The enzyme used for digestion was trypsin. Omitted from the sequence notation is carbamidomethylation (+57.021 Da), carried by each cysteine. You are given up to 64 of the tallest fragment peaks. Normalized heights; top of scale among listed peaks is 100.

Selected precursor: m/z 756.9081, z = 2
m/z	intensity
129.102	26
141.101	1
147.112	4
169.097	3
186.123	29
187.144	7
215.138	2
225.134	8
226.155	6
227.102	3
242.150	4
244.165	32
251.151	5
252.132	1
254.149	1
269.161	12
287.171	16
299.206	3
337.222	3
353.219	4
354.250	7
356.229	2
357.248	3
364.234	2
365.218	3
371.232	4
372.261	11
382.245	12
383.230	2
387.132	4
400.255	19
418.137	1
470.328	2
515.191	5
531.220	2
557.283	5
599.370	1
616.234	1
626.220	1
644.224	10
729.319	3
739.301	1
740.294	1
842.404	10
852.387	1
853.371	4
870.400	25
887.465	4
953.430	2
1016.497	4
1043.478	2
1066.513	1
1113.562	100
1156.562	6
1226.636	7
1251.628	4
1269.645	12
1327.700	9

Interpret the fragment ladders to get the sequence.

A precursor at m/z 756.9081 with charge 2+ means a neutral mass of 1511.802 Da.

The y series goes from the C-terminus, and its starting value is water plus a proton (19.018):
y1 147.112: +128.094 = K
y2 244.165: +97.053 = P
y3 357.248: +113.083 = L/I
y4 470.328: +113.080 = L/I
y5 599.370: +129.042 = E
y7 887.465: +288.095 = possibly C(+57.02) + Q
y8 1016.497: +129.032 = E
y9 1113.562: +97.065 = P
y10 1226.636: +113.074 = L/I
y11 1327.700: +101.064 = T
How far from the last y ion to MH+? 185.11 = possibly G + K

b ladder as read from the N-terminus, with a proton (1.007) as the base:
b2 186.123: +185.116 = possibly G + K
b3 287.171: +101.048 = T
b4 400.255: +113.084 = L/I
b 1043.478: +643.223 = unidentified residues
b 1156.562: +113.084 = L/I
b 1269.645: +113.083 = L/I
MH+ less water exceeds the last b ion by 225.15, corresponding to possibly K + P

Sequence with mass gaps: <gap 185.116>TLPE<gap 288.095>ELLPK. Each L may be isoleucine.

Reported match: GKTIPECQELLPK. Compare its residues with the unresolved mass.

GK weighs 185.116, for the gap of 185.116.
C[+57.0215]Q weighs 288.089, for the gap of 288.095.
Total: 1511.802 Da calculated, 1511.802 Da from the precursor.

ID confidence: 0.99
Labelled peaks: {"129.10": "y1-H2O", "147.11": "y1", "169.10": "b2-NH3", "186.12": "b2", "187.14": "int. TI-CO", "215.14": "int. TI", "226.16": "y2-H2O", "227.10": "int. PE", "244.17": "y2", "269.16": "b3-H2O", "287.17": "b3", "357.25": "y3", "372.26": "a4", "382.25": "b4-H2O", "383.23": "b4-NH3", "387.13": "int. PEC", "400.26": "b4", "418.14": "int. ECQ", "470.33": "y4", "515.19": "int. PECQ", "531.22": "int. CQEL", "557.28": "y9²⁺", "599.37": "y5", "887.47": "y7", "1016.50": "y8", "1043.48": "b9", "1113.56": "y9", "1156.56": "b10", "1226.64": "y10", "1251.63": "b11-H2O", "1269.65": "b11", "1327.70": "y11"}